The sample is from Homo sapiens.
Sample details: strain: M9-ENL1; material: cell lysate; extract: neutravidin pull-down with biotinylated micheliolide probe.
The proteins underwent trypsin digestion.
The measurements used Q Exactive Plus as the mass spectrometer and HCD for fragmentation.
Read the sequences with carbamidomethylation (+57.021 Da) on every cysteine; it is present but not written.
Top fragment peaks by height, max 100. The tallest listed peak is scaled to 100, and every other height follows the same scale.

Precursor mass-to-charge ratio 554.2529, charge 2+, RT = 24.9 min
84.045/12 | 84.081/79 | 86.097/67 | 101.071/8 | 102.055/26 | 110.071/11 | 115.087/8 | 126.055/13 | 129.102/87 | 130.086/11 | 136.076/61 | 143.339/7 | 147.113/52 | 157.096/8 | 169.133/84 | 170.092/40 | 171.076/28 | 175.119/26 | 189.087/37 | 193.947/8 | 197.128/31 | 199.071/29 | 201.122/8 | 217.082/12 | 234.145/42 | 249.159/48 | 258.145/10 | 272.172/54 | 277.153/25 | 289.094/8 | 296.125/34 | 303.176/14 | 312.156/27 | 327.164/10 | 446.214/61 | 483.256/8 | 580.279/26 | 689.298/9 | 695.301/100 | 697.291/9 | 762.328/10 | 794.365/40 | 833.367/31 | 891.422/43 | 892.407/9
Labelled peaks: 147.113 [y1]; 234.145 [y2]; 580.279 [y5]; 695.301 [y6]; 794.365 [y7]; 891.422 [y8]; 446.214 [y8^2]; 217.082 [b2]; 129.102 [y1-18]; 130.086 [y1-17]; 199.071 [b2-18]; 296.125 [b3-18]; 102.055 [a1]; 189.087 [a2]; 312.156 [internal PVD]; 84.045 [imm E-18]; 84.081 [imm K-17]
Peptide call: ESPVDCSVSK [very high, 99%]
Formula: C44H74N12O19S; Theoretical neutral mass: 1106.4914 Da; Precursor error: -0.1 ppm; Intensity explained: 52%; Source protein: Friend leukemia integration 1 transcription factor (FLI1, Q01543); Taxon: Homo sapiens; Observed mass: 1106.491 Da; Residues the ladder does not order: E1-S2, C6-V8